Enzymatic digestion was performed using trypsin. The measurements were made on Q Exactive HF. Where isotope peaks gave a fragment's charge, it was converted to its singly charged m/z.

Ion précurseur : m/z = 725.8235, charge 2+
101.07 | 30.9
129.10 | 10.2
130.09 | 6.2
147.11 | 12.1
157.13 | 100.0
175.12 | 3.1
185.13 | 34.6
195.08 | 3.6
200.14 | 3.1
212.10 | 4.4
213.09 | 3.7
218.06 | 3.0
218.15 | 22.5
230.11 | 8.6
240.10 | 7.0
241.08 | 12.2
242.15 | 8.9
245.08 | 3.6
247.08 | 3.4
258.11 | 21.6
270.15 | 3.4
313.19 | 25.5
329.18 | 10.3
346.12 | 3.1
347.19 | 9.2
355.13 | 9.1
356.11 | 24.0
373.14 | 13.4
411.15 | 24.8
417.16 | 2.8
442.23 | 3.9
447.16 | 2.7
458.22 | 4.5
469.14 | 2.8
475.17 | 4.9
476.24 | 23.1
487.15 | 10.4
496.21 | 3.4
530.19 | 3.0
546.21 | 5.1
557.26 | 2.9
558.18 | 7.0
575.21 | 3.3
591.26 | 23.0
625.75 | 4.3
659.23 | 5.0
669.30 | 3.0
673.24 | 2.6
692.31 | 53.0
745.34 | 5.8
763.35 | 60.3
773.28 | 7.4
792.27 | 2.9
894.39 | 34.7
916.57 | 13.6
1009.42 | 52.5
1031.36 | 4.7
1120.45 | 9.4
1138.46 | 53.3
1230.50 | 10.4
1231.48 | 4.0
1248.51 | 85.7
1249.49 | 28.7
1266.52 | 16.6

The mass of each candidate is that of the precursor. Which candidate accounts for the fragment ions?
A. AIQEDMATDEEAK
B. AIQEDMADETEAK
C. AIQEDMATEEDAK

A fits best. Match counts for b and y ions: 15 for A, 13 for B and 13 for C.

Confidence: very strong
Marked peaks:
- imm. Q, 101.07
- y(1)-H2O, 129.10
- y(1)-NH3, 130.09
- y(1), 147.11
- a(2), 157.13
- b(2), 185.13
- y(2)-H2O, 200.14
- y(2), 218.15
- internal-QE-CO, 230.11
- internal-QE-H2O, 240.10
- internal-IQ, 242.15
- internal-ED, 245.08
- internal-DM, 247.08
- internal-QE, 258.11
- b(3), 313.19
- y(3)-H2O, 329.18
- internal-TDE, 346.12
- y(3), 347.19
- internal-QED-H2O, 355.13
- internal-QED, 373.14
- internal-ATDE, 417.16
- b(4), 442.23
- y(4)-H2O, 458.22
- internal-TDEE, 475.17
- y(4), 476.24
- y(9)-H2O++, 496.21
- b(5), 557.26
- y(5), 591.26
- y(6), 692.31
- y(7)-H2O, 745.34
- y(7), 763.35
- y(8), 894.39
- y(9), 1009.42
- y(10)-H2O, 1120.45
- y(10), 1138.46
- y(11)-H2O, 1248.51
- y(11)-NH3, 1249.49
- y(11), 1266.52